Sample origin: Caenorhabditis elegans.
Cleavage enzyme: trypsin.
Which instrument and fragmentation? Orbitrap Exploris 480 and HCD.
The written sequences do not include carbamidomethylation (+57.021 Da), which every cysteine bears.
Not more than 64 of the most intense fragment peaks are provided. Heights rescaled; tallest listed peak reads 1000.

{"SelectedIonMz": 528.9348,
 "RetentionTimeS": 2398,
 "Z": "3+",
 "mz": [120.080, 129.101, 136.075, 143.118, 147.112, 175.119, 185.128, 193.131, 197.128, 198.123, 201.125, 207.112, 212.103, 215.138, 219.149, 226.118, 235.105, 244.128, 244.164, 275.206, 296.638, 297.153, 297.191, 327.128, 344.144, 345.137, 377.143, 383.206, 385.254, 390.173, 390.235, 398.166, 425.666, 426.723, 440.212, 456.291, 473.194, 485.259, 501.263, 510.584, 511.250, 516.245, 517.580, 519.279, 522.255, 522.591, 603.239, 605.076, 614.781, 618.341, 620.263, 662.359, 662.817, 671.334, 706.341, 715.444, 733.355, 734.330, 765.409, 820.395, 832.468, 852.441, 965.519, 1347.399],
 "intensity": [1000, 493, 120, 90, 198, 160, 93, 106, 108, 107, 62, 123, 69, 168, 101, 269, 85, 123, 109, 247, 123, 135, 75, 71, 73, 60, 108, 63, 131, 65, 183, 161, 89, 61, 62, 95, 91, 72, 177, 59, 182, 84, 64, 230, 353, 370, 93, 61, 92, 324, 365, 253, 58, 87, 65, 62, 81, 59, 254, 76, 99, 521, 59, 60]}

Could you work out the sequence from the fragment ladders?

For the precursor at m/z 528.9348 in charge state 3+, the neutral mass is 1583.783 Da.

Reading from the C-terminal end, the y series starts at water plus a proton (19.018):
y1 147.112: +128.094 = K
y2 275.206: +128.094 = K
y3 390.235: +115.029 = D
y4 519.279: +129.044 = E
y5 618.341: +99.062 = V
y6 765.409: +147.068 = F
y7 852.441: +87.032 = S
y8 965.519: +113.078 = L/I
Difference between MH+ and the last y ion: 619.27 = residues not identified by this step

b ladder from the N-terminus, baseline proton = 1.007:
b2 244.128: +243.121 = a gap that may be D + K, or G + W, or R + S (this step gives no order)
b4 473.194: +229.066 = a gap that may be D + N (this step gives no order)
b5 620.263: +147.069 = F
b6 733.355: +113.092 = L/I

Sequence with mass gaps: {243.121}{229.066}FLSFVEDKK. Each L may be isoleucine.

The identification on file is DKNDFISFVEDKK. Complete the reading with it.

243.121 Da is DK, whose residues add up to 243.122.
229.066 Da is ND, whose residues add up to 229.070.
Whole peptide: calculated 1583.783 Da, measured 1583.783.

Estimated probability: 0.99
Annotated peaks:
imm F: 120.080
y1-H2O: 129.101
y1: 147.112
int(SF-CO): 207.112
b2-H2O: 226.118
int(SF): 235.105
b2: 244.128
y2: 275.206
int(VED): 344.144
int(NDF): 377.143
y6 2+: 383.206
y3: 390.235
y7 2+: 426.723
b4: 473.194
y4-H2O: 501.263
y4: 519.279
b5-NH3: 603.239
y5: 618.341
b5: 620.263
y11-NH3 2+: 662.817
y11 2+: 671.334
b6: 733.355
y6: 765.409
y7: 852.441
y8: 965.519